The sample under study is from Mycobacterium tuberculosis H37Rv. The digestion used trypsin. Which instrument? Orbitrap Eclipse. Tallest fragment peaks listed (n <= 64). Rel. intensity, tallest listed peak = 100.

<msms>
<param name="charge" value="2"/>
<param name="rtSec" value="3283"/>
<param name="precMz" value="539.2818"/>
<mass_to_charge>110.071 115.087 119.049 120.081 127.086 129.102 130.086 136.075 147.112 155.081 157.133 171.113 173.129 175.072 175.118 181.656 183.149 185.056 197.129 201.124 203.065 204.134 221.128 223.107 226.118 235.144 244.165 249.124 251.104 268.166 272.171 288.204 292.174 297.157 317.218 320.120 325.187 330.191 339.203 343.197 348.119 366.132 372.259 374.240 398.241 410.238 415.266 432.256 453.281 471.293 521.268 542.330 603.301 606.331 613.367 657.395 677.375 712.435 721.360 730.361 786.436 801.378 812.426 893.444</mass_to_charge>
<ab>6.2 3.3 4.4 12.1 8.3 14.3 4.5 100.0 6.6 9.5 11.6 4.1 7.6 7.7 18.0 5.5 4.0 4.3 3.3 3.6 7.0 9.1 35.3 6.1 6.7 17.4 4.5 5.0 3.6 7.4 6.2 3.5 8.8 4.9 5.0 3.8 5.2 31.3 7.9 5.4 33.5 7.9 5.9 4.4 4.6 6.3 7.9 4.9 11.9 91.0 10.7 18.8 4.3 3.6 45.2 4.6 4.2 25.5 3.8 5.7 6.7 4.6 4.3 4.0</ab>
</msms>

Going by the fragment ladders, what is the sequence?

In neutral form, the 2+ precursor at m/z 539.2818 has a mass of 1076.549 Da.

y series from the C-terminal end, starting value H2O + H+ (19.018):
y1 147.112: +128.094 = K
y2 204.134: +57.022 = G
y3 317.218: +113.084 = L/I
y4 374.240: +57.022 = G
y5 471.293: +97.053 = P
y6 542.330: +71.037 = A
y7 613.367: +71.037 = A
y8 712.435: +99.068 = V
The gap from the last y ion to the whole peptide (MH+) is 365.12, which corresponds to residues not identified by this step

From the N-terminus, the b series, with one proton (1.007) as its origin:
b2 203.065: +202.058 = a gap that could be A + M, or D + S
b3 366.132: +163.067 = Y

Together the steps give {202.058}YVAAPGLGK, with each open stretch written as its mass. L stands for leucine or isoleucine, which have the same mass.

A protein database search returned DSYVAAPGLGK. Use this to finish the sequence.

202.058 = DS (calculated 202.059)
Its calculated mass is 1076.550 Da, and the precursor gives 1076.549.

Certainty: 0.99
Ion assignments: 127.086 [int(PG-CO)], 129.102 [y1-H2O], 130.086 [y1-NH3], 136.075 [Imm-Y], 147.112 [y1], 155.081 [int(PG)], 171.113 [int(VA)], 175.072 [a2], 185.056 [b2-H2O], 203.065 [b2], 204.134 [y2], 223.107 [int(SY-CO)], 226.118 [int(APG)], 251.104 [int(SY)], 268.166 [int(PGL)], 297.157 [int(AAPG)], 317.218 [y3], 325.187 [int(PGLG)], 339.203 [int(VAAP)], 348.119 [b3-H2O], 366.132 [b3], 374.240 [y4], 471.293 [y5], 542.330 [y6], 613.367 [y7], 712.435 [y8]